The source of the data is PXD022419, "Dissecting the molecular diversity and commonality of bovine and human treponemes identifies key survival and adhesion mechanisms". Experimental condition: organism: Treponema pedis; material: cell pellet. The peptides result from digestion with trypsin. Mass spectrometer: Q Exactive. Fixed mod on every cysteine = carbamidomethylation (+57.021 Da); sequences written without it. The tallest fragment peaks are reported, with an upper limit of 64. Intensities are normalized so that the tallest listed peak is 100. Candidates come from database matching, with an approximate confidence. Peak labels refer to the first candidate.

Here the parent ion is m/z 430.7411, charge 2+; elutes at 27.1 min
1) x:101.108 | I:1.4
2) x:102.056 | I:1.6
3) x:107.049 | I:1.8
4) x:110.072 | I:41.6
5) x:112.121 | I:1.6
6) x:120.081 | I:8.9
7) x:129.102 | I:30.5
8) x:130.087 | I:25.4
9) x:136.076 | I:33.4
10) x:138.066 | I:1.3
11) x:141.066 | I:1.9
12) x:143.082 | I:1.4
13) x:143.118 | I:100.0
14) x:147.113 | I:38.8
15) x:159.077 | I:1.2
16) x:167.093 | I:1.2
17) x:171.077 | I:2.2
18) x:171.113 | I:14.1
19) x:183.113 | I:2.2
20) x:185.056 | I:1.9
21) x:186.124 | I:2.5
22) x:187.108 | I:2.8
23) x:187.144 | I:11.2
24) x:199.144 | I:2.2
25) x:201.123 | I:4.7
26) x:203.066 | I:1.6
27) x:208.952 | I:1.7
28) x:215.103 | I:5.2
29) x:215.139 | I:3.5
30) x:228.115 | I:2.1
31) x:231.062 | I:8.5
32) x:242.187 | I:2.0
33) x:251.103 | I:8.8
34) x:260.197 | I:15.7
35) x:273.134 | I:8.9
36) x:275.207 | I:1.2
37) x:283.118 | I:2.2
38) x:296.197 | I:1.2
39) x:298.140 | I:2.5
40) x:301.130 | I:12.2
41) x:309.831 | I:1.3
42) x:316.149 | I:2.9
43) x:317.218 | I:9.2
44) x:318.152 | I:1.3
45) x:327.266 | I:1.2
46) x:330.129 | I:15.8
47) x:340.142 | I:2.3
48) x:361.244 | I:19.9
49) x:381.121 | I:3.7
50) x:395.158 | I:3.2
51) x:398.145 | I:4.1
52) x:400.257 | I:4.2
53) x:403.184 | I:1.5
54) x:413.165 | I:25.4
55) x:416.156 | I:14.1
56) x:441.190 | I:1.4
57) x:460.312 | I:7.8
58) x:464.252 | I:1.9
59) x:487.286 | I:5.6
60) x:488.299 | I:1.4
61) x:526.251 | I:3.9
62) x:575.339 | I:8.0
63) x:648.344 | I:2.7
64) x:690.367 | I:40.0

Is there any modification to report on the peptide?
No reportable modification.

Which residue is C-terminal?
K = lysine.

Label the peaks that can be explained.
147.113 -> y1 +K; 260.197 -> y2 +L; 361.244 -> y3 +T; 460.312 -> y4 +V; 575.339 -> y5 +D; 690.367 -> y6 +D; 171.113 -> b2 +AV; 129.102 -> y1-H2O; 130.087 -> y1-NH3; 242.187 -> y2-H2O; 143.118 -> a2; 183.113 -> int VT-H2O; 187.108 -> int VD-CO; 187.144 -> int TL-CO; 201.123 -> int VT; 203.066 -> int DD-CO; 215.103 -> int VD; 215.139 -> int TL; 231.062 -> int DD; 298.140 -> int DVT-H2O; 316.149 -> int DVT; 330.129 -> int VDD; 101.108 -> K immonium

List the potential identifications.
AVDDVTLK (confidence 0.99)

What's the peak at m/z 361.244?
The ion y3 accounts for m/z 361.244: the last 3 residues (TLK), charge 1+.

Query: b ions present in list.
b2.

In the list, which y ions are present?
y1, y2, y3, y4, y5 and y6.

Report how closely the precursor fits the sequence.
By calculation the m/z is 430.7398, which means an error of +3.0 ppm.